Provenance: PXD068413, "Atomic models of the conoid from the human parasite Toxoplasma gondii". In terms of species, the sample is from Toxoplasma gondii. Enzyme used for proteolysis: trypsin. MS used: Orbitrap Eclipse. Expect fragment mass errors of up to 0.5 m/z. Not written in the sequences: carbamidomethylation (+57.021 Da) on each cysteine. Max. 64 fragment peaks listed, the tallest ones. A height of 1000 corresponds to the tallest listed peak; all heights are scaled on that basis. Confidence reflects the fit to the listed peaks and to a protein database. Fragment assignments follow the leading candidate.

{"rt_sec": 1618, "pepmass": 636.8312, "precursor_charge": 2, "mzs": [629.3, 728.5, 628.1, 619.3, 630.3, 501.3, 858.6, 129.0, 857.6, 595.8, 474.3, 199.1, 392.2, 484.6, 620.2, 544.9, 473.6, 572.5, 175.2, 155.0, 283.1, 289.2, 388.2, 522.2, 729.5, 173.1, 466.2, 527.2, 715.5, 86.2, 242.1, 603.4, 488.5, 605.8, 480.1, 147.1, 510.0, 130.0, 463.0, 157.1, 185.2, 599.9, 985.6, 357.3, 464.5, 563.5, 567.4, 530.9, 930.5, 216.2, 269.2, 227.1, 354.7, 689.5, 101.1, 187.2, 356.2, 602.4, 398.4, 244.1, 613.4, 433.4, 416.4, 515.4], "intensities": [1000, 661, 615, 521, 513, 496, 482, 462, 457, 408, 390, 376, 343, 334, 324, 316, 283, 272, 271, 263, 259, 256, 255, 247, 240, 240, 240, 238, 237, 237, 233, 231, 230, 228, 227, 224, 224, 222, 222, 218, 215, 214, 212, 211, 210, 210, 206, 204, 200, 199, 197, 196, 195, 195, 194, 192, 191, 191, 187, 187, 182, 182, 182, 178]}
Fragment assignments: 86.2: Imm-L/I | 157.1: y1-18 | 173.1: a2 | 175.2: y1 | 289.2: y2 | 388.2: y3 | 501.3: y4 | 527.2: b5-18 | 572.5: y10(2+) | 628.1: parent-18(2+) | 629.3: y5 | 630.3: y5 iso1 | 728.5: y6 | 729.5: y6 iso1 | 857.6: y7 | 985.6: y8
Peptide call: EASQEVQLVNR - 0.99
Mods: none | Chemical formula: C52H89N17O20 | Precursor mass error: +0.7 ppm | Bond coverage: 9 of 10 | Neutral mass: 1271.648 Da | Stretches of unproven order: A2-S3